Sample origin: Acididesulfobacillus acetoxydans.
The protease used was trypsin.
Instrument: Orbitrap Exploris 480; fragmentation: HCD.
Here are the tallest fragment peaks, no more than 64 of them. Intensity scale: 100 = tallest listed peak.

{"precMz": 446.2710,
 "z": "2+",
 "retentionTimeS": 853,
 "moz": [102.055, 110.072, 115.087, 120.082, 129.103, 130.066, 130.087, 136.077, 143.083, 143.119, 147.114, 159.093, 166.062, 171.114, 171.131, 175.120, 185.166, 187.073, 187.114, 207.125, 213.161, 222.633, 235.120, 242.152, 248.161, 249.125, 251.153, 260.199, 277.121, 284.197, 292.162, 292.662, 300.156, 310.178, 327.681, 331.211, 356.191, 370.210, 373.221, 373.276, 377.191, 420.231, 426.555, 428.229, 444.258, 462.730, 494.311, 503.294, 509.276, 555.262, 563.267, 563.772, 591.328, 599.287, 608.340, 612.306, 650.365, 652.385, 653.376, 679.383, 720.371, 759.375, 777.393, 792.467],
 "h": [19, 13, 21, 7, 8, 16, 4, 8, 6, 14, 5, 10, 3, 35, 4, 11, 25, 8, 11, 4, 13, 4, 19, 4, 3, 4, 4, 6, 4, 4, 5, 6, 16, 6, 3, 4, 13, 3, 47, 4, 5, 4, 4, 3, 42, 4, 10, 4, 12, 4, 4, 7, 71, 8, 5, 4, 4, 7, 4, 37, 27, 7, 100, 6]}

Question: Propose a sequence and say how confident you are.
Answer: VLAVAQYK [very high, 99%]

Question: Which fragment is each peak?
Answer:
y1: 147.114
y2: 310.178
y4: 509.276
y5: 608.340
y6: 679.383
y7: 792.467
b2: 213.161
b3: 284.197
y1-H2O: 129.103
y1-NH3: 130.087
a2: 185.166
imm(Y): 136.077

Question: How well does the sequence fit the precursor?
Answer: Calculated m/z 446.2686 implies an error of +5.5 ppm.

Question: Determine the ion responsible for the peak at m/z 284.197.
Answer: The ion at m/z 284.197 is b3, corresponding to the first 3 residues (VLA), charge 1+.

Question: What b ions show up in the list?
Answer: b2 and b3.

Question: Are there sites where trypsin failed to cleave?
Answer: It has none.